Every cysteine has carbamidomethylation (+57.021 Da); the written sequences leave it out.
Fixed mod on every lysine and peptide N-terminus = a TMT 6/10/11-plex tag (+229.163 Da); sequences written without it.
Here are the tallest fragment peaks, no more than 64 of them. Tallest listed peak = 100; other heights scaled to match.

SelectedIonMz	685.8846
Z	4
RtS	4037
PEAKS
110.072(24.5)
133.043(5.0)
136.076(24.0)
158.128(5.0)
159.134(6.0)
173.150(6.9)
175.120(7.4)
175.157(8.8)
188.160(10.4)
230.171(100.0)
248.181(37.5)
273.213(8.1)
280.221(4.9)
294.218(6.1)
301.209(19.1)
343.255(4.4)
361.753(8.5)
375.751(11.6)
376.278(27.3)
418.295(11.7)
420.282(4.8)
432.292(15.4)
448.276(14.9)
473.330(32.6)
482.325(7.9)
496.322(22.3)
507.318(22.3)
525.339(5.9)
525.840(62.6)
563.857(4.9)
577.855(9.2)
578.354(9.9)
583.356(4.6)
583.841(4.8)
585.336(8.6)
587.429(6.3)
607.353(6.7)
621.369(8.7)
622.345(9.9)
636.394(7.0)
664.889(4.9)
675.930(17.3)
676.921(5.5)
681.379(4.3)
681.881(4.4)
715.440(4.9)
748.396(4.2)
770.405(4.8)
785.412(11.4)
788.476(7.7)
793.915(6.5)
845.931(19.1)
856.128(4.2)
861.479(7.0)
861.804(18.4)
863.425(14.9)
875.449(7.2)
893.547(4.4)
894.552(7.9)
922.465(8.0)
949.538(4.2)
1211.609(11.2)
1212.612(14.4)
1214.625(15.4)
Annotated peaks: y1+ at 376.278 | y2+ at 473.330 | y3+ at 636.394 | y5++ at 525.840 | y6++ at 583.356 | y10++ at 793.915 | y11++ at 875.449 | b1+ at 587.429 | b1++ at 294.218 | b2++ at 375.751 | b3++ at 432.292 | b4++ at 496.322 | b5++ at 577.855 | b6++ at 621.369 | b7++ at 664.889 | b10++ at 845.931 | y10-NH3++ at 785.412 | precursor-H2O++++ at 681.379 | internal GKY at 578.354 | immonium C(cam) at 133.043 | immonium Y at 136.076 | whole tag at 230.171
First choice: KYLQYSSSCN[Deamidated]GKYPK
Conf.: very high
Lower-ranked matches: -
Modified residues: deamidation on N10
Precursor error: +0.6 ppm
Cleavages seen: 12 of 14
From protein: Pregnancy zone protein (LOC506828, F1MJK3)
Residues: 266-280
Organism: Bos taurus
Measured neutral mass: 2739.509 Da
Order not shown by the fragments: S8-C9, G11-K12

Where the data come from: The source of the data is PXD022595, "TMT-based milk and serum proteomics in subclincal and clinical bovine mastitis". The sample was sourced from Bos taurus. Naturally occurring bovine mastitis was studied by quantifying milk and serum proteome changes in healthy cows, cows with subclinical mastitis and cows with clinical mastitis. Samples from individual cows were TMT sixplex labelled together with a pooled internal standard and analysed by shotgun LC-MS/MS; these runs are the serum sets. Enzyme: trypsin. Instrument used: Q Exactive.